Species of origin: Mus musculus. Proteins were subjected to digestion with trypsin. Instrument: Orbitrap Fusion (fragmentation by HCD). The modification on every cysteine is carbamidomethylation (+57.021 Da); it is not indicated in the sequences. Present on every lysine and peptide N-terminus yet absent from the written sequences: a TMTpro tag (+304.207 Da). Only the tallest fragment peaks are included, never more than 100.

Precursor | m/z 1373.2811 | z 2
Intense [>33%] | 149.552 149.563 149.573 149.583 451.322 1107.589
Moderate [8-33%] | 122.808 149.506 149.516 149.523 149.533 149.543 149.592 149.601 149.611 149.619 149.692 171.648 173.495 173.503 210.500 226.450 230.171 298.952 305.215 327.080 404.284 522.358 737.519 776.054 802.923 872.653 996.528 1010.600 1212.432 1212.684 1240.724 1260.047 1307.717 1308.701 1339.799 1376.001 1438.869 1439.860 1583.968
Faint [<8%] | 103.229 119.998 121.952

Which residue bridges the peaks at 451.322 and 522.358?
The step is 71.036; alanine (A) has residue mass 71.037 and matches it.

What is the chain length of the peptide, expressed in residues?
The peptide has 17 residues.

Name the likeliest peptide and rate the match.
KGESVMVVPTLSEEEAK (high)

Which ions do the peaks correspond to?
305.215 whole tag | 451.322 y1 | 522.358 y2 | 737.519 b1 | 996.528 y6 | 1010.600 b4 | 1240.724 b6 | 1307.717 y9 | 1339.799 b7 | 1438.869 b8 | 1439.860 b8 isotope

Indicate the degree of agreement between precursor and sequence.
That is an error of +0.9 ppm, since the calculated m/z is 1373.2799.